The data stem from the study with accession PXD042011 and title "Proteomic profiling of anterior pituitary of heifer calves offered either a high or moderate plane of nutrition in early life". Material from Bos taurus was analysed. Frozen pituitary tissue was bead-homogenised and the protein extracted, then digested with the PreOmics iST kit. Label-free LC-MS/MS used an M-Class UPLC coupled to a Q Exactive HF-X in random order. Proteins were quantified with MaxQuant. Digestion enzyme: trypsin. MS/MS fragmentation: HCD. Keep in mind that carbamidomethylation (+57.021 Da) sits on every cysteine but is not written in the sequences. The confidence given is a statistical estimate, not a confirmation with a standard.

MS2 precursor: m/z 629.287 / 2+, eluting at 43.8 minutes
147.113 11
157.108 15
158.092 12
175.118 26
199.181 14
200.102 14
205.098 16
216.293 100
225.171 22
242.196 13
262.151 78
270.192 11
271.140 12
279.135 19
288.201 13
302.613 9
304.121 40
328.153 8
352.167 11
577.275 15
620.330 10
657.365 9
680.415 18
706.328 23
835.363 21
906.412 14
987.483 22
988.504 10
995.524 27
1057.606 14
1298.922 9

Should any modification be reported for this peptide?
None to report.

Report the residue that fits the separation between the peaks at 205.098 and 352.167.
The match is phenylalanine (F): gap 147.069, residue mass 147.068.

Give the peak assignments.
{"157.108": "y1-H2O", "158.092": "y1-NH3", "175.118": "y1", "205.098": "b2", "352.167": "b3", "706.328": "y6", "835.363": "y7", "906.412": "y8"}

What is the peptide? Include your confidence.
FGFAESMANQR
ID confidence: 0.99
Lower-ranked matches: none in contention